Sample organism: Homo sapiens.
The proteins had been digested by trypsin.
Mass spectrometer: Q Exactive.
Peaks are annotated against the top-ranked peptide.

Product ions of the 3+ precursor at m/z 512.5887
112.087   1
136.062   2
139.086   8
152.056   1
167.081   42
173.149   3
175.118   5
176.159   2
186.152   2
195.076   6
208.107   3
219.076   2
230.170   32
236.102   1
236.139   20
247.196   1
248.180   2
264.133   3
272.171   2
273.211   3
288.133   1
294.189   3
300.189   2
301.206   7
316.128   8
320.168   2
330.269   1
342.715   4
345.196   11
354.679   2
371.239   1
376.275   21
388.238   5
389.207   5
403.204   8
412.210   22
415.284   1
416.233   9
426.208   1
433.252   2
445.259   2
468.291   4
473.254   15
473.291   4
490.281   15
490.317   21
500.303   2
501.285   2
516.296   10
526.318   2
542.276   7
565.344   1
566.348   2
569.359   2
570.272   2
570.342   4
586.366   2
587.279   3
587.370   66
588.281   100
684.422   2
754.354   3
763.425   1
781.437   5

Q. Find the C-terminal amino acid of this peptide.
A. Lysine (K).

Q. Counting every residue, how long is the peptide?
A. The peptide has 10 residues.

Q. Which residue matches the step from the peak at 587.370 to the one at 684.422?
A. The distance between the peaks is 97.052, which fits the residue mass of proline (P), 97.053.

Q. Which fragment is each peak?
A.
tag ion 230.17
y3++ 294.19
y4++ 342.72
b1+ 345.20
y1+ 376.28
a2+ 388.24
b2+ 416.23
a3+ 445.26
b3+ 473.25
y2-NH3+ 473.29
y2+ 490.32
y3-H2O+ 569.36
b4-H2O+ 570.27
y3-NH3+ 570.34
y9-H2O++ 587.28
y3+ 587.37
b4+ 588.28
y4+ 684.42
b6-H3PO4+ 754.35

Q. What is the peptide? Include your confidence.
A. (tmt)-DAGDPS(ph)PPNK(tmt)
Reliability: secure
Lower-ranked matches: -

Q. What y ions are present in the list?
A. y1, y2, y3 and y4.

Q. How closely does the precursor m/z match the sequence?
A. The calculated value is m/z 512.5884, and the resulting error is +0.5 ppm.